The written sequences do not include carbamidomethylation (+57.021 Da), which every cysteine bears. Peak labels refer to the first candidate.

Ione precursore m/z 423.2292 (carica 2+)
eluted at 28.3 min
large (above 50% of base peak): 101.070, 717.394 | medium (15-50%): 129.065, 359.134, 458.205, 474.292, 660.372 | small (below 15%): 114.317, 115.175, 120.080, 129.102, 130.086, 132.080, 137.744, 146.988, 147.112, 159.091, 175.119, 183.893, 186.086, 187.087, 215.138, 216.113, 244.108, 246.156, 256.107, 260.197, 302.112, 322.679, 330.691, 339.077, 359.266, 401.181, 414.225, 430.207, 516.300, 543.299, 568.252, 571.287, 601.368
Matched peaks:
y1	147.112
y2	260.197
y3	359.266
y4	474.292
y5	660.372
y5 2+	330.691
y6	717.394
b2	129.065
b3	186.086
y1-H2O	129.102
y1-NH3	130.086
b6-H2O	568.252
a2	101.070
prec-H2O 2+	414.225
internal-GW-CO	216.113
internal-GW	244.108
internal-WN(+0.98)	302.112
internal-GWN(+0.98)	359.134
internal-WN(+0.98)V	401.181
internal-GWN(+0.98)V	458.205
immonium W	159.091
Rank 1: GAGWN(+0.98)VIK
Confidence in the match: confident, 99%
PTMs: deamidation on N5
Calculated monoisotopic mass: 844.4443 Da
Mass error: -0.5 ppm
Explained intensity: 87%
Bond coverage: 6 of 7
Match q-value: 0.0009
Protein: Pyruvate dehydrogenase E1 component (aceE, A0A0D8FY29)
Taxon: Ferrimicrobium acidiphilum
Residues whose order the peaks leave open: G1-A2

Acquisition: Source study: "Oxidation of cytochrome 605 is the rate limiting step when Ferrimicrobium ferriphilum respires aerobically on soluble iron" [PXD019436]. The specimen is from Ferrimicrobium acidiphilum DSM 19497. Sample conditions: strain: DSM 19497; material: cells. Cleaved with trypsin. Instrument used: Orbitrap Fusion. Fragmentation used: HCD.